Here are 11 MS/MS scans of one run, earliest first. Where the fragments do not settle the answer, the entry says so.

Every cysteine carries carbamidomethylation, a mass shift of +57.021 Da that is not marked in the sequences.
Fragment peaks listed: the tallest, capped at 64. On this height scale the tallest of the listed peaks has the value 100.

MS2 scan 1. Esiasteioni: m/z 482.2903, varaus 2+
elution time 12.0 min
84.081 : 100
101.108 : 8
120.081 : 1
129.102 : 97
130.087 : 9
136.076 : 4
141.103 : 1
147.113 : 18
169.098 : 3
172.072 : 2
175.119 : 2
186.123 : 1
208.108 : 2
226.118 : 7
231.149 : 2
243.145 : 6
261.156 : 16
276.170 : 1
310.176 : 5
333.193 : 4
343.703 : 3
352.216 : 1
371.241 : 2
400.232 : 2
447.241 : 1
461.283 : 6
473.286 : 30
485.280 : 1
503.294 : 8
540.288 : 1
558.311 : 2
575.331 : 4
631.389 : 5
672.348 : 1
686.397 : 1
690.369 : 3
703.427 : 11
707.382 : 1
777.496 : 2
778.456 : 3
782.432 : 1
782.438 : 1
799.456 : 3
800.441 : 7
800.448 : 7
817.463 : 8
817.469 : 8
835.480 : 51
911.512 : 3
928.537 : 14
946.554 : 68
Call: KGFKNKNK (very high)
Elemental formula: C43H74N14O11 | Calculated monoisotopic mass: 962.5661 Da | Mass error: -0.1 ppm | Organism: Homo sapiens | Measured neutral mass: 962.566 Da
Fragment assignments: 84.081 imm. K-NH3, 101.108 a1+, 120.081 imm. F, 129.102 y1-H2O+, 130.087 y1-NH3+, 147.113 y1+, 169.098 b2-NH3+, 186.123 b2+, 231.149 b4++, 243.145 y2-H2O+, 261.156 y2+, 333.193 b3+, 343.703 b6-NH3++, 352.216 b6++, 371.241 y3-H2O+, 400.232 b7-H2O++, 461.283 b4+, 473.286 p-H2O++, 485.280 y4-H2O+, 503.294 y4+, 575.331 b5+, 631.389 y5+, 686.397 b6-NH3+, 703.427 b6+, 778.456 y6+, 799.456 b7-H2O+, 800.441 b7-NH3+, 817.469 b7+, 835.480 y7+

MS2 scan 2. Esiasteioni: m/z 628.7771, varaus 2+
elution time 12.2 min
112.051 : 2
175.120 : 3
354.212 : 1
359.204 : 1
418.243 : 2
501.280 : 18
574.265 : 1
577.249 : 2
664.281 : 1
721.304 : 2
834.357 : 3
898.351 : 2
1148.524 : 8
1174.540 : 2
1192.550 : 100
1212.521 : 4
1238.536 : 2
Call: TTRSM(+15.99)SNCQR (high)
Elemental formula: C45H81N19O19S2 | Calculated monoisotopic mass: 1255.5398 Da | Mass error: -0.1 ppm | Organism: Homo sapiens | Measured neutral mass: 1255.540 Da
Fragment assignments: 175.120 y1+, 359.204 b3+, 577.249 y4+, 664.281 y5+, 834.357 y7-CH4SO+, 898.351 y7+

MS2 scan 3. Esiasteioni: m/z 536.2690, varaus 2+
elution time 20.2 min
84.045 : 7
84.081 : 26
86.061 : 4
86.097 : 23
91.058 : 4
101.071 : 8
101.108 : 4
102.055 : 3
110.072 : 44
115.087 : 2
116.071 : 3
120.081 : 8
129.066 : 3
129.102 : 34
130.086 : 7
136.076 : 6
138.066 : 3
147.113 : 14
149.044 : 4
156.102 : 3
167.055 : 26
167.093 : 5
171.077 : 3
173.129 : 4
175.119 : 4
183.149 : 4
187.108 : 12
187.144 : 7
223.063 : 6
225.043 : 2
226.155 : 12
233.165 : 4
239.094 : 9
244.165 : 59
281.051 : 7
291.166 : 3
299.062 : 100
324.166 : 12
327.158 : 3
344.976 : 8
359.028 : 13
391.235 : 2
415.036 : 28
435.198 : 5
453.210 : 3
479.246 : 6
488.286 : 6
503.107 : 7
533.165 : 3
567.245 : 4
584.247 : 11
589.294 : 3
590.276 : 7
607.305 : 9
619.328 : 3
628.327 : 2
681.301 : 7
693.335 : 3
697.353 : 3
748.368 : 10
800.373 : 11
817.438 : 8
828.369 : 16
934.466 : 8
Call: H(+15.99)K(+42.01)EMPFPK (moderate)
Measured neutral mass: 1070.523 Da
Fragment assignments: 84.045 imm. E-H2O, 84.081 imm. K-NH3, 101.108 imm. K, 102.055 imm. E, 110.072 imm. H, 120.081 imm. F, 129.102 y1-H2O+, 130.086 y1-NH3+, 147.113 y1+, 226.155 y2-H2O+, 244.165 y2+, 324.166 b2+, 391.235 y3+, 435.198 b3-H2O+, 453.210 b3+, 488.286 y4+, 584.247 b4+, 619.328 y5+, 681.301 b5+, 748.368 y6+, 800.373 a6+, 828.369 b6+

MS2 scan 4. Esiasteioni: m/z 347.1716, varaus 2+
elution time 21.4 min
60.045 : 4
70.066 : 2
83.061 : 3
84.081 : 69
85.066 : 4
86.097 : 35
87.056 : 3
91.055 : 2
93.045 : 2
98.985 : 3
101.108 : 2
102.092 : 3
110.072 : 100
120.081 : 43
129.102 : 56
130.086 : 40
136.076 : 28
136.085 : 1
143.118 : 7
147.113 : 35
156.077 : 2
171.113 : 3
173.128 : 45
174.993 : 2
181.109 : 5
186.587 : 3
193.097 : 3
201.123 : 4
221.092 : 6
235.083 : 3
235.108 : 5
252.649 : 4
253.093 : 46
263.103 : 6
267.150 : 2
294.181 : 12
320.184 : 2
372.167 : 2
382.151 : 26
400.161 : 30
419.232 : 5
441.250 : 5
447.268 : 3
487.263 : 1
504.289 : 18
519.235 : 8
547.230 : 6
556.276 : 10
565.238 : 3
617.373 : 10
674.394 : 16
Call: unknown
Measured neutral mass: 692.329 Da

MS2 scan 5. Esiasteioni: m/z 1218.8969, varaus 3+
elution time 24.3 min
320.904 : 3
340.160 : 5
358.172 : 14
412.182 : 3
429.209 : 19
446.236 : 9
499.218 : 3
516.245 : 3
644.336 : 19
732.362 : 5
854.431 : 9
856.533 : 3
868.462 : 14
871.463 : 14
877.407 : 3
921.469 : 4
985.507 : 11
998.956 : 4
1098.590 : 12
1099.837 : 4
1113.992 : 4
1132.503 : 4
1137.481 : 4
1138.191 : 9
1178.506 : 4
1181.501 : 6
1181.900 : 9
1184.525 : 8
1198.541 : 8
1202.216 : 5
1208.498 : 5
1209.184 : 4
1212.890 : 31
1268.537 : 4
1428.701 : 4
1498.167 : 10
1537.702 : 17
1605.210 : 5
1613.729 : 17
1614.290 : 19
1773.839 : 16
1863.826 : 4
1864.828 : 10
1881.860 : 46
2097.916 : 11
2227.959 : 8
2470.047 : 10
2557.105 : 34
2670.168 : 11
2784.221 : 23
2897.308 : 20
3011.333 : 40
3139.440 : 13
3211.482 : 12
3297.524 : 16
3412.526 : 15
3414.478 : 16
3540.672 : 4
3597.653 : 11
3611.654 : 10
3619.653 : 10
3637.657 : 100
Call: NKDASKNLNLSNEETDQSEIRMSGTCTGQPSSR (very high)
Elemental formula: C143H240N48O60S2 | Calculated monoisotopic mass: 3653.6646 Da | Mass error: +1.2 ppm | Organism: Homo sapiens | Measured neutral mass: 3653.669 Da
Fragment assignments: 340.160 b3-H2O+, 358.172 b3+, 412.182 b4-NH3+, 429.209 b4+, 446.236 y4+, 499.218 b5-NH3+, 516.245 b5+, 644.336 b6+, 732.362 y7+, 854.431 b8-NH3+, 871.463 b8+, 877.407 y16++, 985.507 b9+, 998.956 y18++, 1098.590 b10+, 1099.837 y30+++, 1113.992 y20++, 1137.481 y11+, 1178.506 y21++, 1212.890 p-H2O+++, 1268.537 y12+, 1428.701 b13+, 1537.702 y14+, 1605.210 b29++, 1613.729 y29++, 1773.839 b16+, 1863.826 y17-H2O+, 1864.828 y17-NH3+, 1881.860 y17+, 2097.916 y19+, 2470.047 y22+, 2557.105 y23+, 2670.168 y24+, 2784.221 y25+, 2897.308 y26+, 3011.333 y27+, 3139.440 y28+, 3297.524 y30+, 3412.526 y31+, 3540.672 y32+

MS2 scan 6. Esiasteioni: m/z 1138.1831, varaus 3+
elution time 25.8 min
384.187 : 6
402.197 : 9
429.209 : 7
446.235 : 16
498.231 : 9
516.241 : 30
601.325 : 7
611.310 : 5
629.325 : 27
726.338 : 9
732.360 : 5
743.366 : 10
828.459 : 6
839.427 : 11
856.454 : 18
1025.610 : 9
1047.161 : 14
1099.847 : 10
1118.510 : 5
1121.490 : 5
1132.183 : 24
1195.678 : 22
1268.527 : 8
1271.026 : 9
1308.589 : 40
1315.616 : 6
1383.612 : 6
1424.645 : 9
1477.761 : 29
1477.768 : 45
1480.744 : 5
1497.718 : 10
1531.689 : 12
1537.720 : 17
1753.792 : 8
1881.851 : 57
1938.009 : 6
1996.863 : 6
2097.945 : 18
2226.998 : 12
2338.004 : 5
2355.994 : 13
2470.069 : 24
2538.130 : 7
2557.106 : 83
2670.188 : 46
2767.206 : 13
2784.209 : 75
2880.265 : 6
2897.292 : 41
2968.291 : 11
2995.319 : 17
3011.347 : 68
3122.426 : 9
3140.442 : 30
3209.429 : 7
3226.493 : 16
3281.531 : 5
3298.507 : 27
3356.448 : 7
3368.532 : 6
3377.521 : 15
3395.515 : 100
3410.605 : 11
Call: DASKNLNLSNEETDQSEIRMSGTCTGQPSSR (very high)
Elemental formula: C133H222N44O57S2 | Calculated monoisotopic mass: 3411.5267 Da | Mass error: +0.2 ppm | Organism: Homo sapiens | Measured neutral mass: 3411.527 Da
Fragment assignments: 384.187 b4-H2O+, 402.197 b4+, 429.209 y4-NH3+, 446.235 y4+, 498.231 b5-H2O+, 516.241 b5+, 601.325 a6+, 611.310 b6-H2O+, 629.325 b6+, 726.338 b7-NH3+, 732.360 y7+, 743.366 b7+, 828.459 a8+, 839.427 b8-NH3+, 856.454 b8+, 1099.847 y30+++, 1132.183 p-H2O+++, 1268.527 y12+, 1315.616 b12+, 1383.612 y25-H2O++, 1424.645 y13+, 1531.689 b14+, 1537.720 y14+, 1753.792 y16+, 1881.851 y17+, 1996.863 y18+, 2097.945 y19+, 2226.998 y20+, 2338.004 y21-H2O+, 2355.994 y21+, 2470.069 y22+, 2557.106 y23+, 2670.188 y24+, 2767.206 y25-NH3+, 2784.209 y25+, 2880.265 y26-NH3+, 2897.292 y26+, 3011.347 y27+, 3122.426 y28-NH3+, 3209.429 y29-NH3+, 3226.493 y29+

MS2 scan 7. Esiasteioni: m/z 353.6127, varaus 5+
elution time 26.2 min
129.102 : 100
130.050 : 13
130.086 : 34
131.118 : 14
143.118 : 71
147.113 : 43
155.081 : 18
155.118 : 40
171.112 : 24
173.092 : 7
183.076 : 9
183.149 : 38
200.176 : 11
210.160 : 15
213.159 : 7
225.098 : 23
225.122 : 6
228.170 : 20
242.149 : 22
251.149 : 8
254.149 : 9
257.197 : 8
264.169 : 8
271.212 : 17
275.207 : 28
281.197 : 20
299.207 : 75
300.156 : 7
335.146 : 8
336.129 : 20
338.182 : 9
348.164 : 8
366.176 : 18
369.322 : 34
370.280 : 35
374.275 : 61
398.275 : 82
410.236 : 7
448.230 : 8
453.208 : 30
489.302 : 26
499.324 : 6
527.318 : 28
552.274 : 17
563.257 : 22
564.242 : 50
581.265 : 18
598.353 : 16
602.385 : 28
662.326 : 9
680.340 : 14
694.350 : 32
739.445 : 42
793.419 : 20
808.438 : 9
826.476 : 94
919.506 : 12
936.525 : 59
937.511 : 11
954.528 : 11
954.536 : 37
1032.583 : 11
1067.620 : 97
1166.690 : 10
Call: KVAVEAVIQSHLDVKK (very high)
Elemental formula: C79H138N22O23 | Calculated monoisotopic mass: 1763.0305 Da | Mass error: -1.9 ppm | Organism: Homo sapiens | Measured neutral mass: 1763.027 Da
Fragment assignments: 129.102 y1-H2O+, 130.086 y1-NH3+, 143.118 internal-VA-CO, 147.113 y1+, 171.112 internal-VA, 200.176 a2+, 210.160 b2-H2O+, 213.159 internal-VI, 225.098 internal-SH, 228.170 b2+, 242.149 internal-IQ, 251.149 internal-HL, 257.197 y2-H2O+, 271.212 a3+, 275.207 y2+, 281.197 b3-H2O+, 299.207 b3+, 300.156 internal-AVE, 338.182 internal-SHL, 366.176 internal-HLD, 370.280 a4+, 374.275 y3+, 398.275 b4+, 453.208 internal-SHLD, 489.302 y4+, 499.324 a5+, 527.318 b5+, 598.353 b6+, 602.385 y5+, 739.445 y6+, 826.476 y7+, 936.525 y8-H2O+, 937.511 y8-NH3+, 954.536 y8+, 1067.620 y9+, 1166.690 y10+

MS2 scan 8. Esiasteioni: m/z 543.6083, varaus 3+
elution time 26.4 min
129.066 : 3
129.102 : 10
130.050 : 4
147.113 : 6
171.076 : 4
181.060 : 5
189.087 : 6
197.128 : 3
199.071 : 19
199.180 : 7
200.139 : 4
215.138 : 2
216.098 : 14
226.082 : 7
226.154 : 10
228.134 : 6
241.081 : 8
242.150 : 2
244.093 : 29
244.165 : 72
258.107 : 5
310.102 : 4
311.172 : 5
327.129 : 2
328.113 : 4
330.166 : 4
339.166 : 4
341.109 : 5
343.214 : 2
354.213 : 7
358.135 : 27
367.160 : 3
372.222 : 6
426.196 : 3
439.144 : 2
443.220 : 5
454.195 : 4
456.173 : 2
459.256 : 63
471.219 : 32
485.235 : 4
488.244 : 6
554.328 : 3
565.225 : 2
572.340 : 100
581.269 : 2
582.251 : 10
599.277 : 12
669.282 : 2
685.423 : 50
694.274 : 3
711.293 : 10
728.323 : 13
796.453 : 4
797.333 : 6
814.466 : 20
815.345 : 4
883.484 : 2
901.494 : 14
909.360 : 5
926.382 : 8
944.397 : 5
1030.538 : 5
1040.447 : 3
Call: NENLQESEILSQPK (very high)
Elemental formula: C68H113N19O27 | Calculated monoisotopic mass: 1627.8053 Da | Mass error: -1.4 ppm | Organism: Homo sapiens | Measured neutral mass: 1627.803 Da
Fragment assignments: 129.102 y1-H2O+, 147.113 y1+, 200.139 internal-NL-CO, 216.098 a2+, 226.082 b2-H2O+, 226.154 y2-H2O+, 228.134 internal-NL, 242.150 internal-LQ, 244.093 b2+, 244.165 y2+, 258.107 internal-QE, 330.166 internal-SEI, 341.109 b3-NH3+, 343.214 y6++, 354.213 y3-H2O+, 358.135 b3+, 372.222 y3+, 454.195 b4-NH3+, 459.256 y4+, 471.219 b4+, 485.235 internal-ENLQ, 554.328 y5-H2O+, 572.340 y5+, 581.269 b5-H2O+, 582.251 b5-NH3+, 599.277 b5+, 685.423 y6+, 711.293 b6-NH3+, 728.323 b6+, 796.453 y7-H2O+, 797.333 b7-H2O+, 814.466 y7+, 815.345 b7+, 883.484 y8-H2O+, 901.494 y8+, 926.382 b8-H2O+, 944.397 b8+, 1030.538 y9+, 1040.447 b9-NH3+

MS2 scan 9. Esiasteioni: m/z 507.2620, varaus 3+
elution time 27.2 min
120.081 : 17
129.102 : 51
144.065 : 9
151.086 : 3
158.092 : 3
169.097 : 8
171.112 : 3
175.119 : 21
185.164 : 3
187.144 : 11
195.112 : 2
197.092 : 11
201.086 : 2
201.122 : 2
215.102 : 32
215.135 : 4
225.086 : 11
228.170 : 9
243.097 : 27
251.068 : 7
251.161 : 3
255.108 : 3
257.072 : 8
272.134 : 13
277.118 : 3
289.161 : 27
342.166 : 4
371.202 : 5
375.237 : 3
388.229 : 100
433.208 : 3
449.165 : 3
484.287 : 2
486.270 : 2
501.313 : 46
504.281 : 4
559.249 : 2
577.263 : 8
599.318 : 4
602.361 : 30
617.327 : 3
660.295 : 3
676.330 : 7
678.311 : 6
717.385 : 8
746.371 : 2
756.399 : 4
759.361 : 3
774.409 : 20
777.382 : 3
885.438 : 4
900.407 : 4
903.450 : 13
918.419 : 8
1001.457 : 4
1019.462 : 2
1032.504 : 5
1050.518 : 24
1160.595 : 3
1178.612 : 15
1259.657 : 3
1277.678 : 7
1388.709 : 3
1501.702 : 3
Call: (+42.01)-AEVKFEGDTLVNR (very high)
Elemental formula: C66H106N18O23 | Calculated monoisotopic mass: 1518.7678 Da | Mass error: -2.4 ppm | Organism: Aequorea victoria | Measured neutral mass: 1518.764 Da
Fragment assignments: 120.081 imm. F, 158.092 y1-NH3+, 175.119 y1+, 215.102 a2+, 225.086 b2-H2O+, 228.170 internal-VK, 243.097 b2+, 251.161 y4++, 272.134 y2-NH3+, 277.118 internal-FE, 289.161 y2+, 342.166 b3+, 371.202 y3-NH3+, 375.237 internal-VKF, 388.229 y3+, 449.165 internal-FEGD, 484.287 y4-NH3+, 501.313 y4+, 504.281 internal-EVKF, 599.318 b5-H2O+, 602.361 y5+, 617.327 b5+, 717.385 y6+, 746.371 b6+, 756.399 y7-H2O+, 774.409 y7+, 885.438 y8-H2O+, 900.407 b8-H2O+, 903.450 y8+, 918.419 b8+, 1001.457 b9-H2O+, 1019.462 b9+, 1032.504 y9-H2O+, 1050.518 y9+, 1160.595 y10-H2O+, 1178.612 y10+, 1277.678 y11+, 1388.709 y12-H2O+

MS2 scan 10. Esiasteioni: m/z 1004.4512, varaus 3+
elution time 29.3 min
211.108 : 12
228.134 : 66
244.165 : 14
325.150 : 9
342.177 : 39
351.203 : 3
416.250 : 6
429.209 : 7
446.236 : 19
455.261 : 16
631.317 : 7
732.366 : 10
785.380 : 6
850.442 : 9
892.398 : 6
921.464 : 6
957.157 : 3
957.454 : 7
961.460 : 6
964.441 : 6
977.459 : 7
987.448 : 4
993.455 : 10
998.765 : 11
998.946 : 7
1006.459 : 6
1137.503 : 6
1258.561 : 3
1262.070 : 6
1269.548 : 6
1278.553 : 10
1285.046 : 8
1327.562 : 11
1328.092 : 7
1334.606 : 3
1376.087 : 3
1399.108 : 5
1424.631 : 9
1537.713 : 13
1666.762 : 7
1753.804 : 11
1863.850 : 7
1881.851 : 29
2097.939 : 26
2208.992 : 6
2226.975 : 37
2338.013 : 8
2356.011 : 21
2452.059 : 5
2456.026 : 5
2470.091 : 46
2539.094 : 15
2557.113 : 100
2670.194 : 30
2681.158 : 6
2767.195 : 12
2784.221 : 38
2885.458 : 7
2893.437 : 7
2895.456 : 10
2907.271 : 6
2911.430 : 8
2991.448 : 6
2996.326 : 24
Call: NLNLSNEETDQSEIRMSGTCTGQPSSR (very high)
Elemental formula: C117H195N39O50S2 | Calculated monoisotopic mass: 3010.3356 Da | Mass error: -1.3 ppm | Organism: Homo sapiens | Measured neutral mass: 3010.332 Da
Fragment assignments: 211.108 b2-NH3+, 228.134 b2+, 325.150 b3-NH3+, 342.177 b3+, 429.209 y4-NH3+, 446.236 y4+, 455.261 b4+, 631.317 y6+, 732.366 y7+, 785.380 b7+, 892.398 y8+, 993.455 y9+, 998.765 p-NH3+++, 998.946 y18++, 1137.503 y11+, 1258.561 b11+, 1327.562 b12-H2O+, 1424.631 y13+, 1537.713 y14+, 1666.762 y15+, 1753.804 y16+, 1863.850 y17-H2O+, 1881.851 y17+, 2097.939 y19+, 2208.992 y20-H2O+, 2226.975 y20+, 2338.013 y21-H2O+, 2356.011 y21+, 2452.059 y22-H2O+, 2470.091 y22+, 2539.094 y23-H2O+, 2557.113 y23+, 2670.194 y24+, 2767.195 y25-NH3+, 2784.221 y25+

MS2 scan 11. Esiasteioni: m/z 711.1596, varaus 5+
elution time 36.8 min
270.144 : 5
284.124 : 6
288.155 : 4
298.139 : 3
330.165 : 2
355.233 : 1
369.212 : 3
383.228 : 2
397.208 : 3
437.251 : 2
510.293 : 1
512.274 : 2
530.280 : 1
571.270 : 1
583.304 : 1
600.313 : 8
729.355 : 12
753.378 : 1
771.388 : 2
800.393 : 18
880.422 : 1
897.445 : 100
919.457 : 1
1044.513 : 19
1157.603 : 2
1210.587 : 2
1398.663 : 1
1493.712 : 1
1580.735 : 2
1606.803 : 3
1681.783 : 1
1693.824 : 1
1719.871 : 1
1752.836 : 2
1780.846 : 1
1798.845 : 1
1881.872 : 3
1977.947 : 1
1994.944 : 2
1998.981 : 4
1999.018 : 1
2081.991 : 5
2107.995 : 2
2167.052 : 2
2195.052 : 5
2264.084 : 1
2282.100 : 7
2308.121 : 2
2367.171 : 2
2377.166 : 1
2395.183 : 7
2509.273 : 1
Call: SLSLEATSPLSAEKHSCTVPEGLLFPAEYYVR (high)
Elemental formula: C159H247N39O51S | Calculated monoisotopic mass: 3550.7654 Da | Mass error: -1.1 ppm | Organism: Homo sapiens | Measured neutral mass: 3550.762 Da
Fragment assignments: 270.144 b3-H2O+, 284.124 internal-PEG, 288.155 b3+, 298.139 internal-PAE, 330.165 internal-SLE, 369.212 internal-PLSA, 383.228 b4-H2O+, 397.208 internal-PEGL, 437.251 y3+, 510.293 internal-PEGLL, 512.274 b5-H2O+, 530.280 b5+, 583.304 b6-H2O+, 600.313 y4+, 729.355 y5+, 771.388 b8-H2O+, 800.393 y6+, 880.422 y7-NH3+, 897.445 y7+, 1044.513 y8+, 1157.603 b12+, 1780.846 b17-H2O+, 1998.981 b19+, 2264.084 b22-H2O+, 2282.100 b22+, 2367.171 a23+, 2377.166 b23-H2O+, 2395.183 b23+

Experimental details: The biological source of the sample is Homo sapiens. The digestion used trypsin. Peptides were fragmented with HCD and the spectra were recorded on Q Exactive.